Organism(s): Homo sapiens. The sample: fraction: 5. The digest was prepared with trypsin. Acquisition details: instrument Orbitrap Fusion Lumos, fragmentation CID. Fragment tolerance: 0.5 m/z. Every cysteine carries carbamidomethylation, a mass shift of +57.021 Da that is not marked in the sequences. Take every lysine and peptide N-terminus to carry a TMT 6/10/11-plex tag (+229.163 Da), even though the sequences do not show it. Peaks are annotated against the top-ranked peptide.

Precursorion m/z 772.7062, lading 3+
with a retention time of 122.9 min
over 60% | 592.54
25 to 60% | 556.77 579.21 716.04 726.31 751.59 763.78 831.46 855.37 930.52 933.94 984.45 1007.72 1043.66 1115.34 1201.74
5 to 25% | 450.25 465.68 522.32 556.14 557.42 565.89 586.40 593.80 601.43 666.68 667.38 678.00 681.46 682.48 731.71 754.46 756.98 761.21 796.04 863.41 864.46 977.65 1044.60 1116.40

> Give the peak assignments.
450.25 → y3
556.77 → b9-18^2
565.89 → b9^2
579.21 → y4
592.54 → b10-18^2
593.80 → y9^2
601.43 → b10^2 or a4
726.31 → y5
731.71 → b12^2
796.04 → b13^2
831.46 → b6
855.37 → y6
930.52 → b7
933.94 → b15^2
984.45 → y7
1007.72 → b16^2
1043.66 → b8
1044.60 → b8 iso1
1115.34 → y8
1116.40 → y8 iso1
1201.74 → b10

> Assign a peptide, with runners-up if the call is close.
TLNASDVLSAMEEM(+15.99)EFQR (confidence 99%)

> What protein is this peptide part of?
DNA polymerase epsilon subunit 3 (POLE3, Q9NRF9), residues 63 to 80.

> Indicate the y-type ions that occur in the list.
y3, y4, y5, y6, y7, y8 and y9.

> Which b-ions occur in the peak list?
b6, b7, b8, b9, b10, b12, b13, b15 and b16.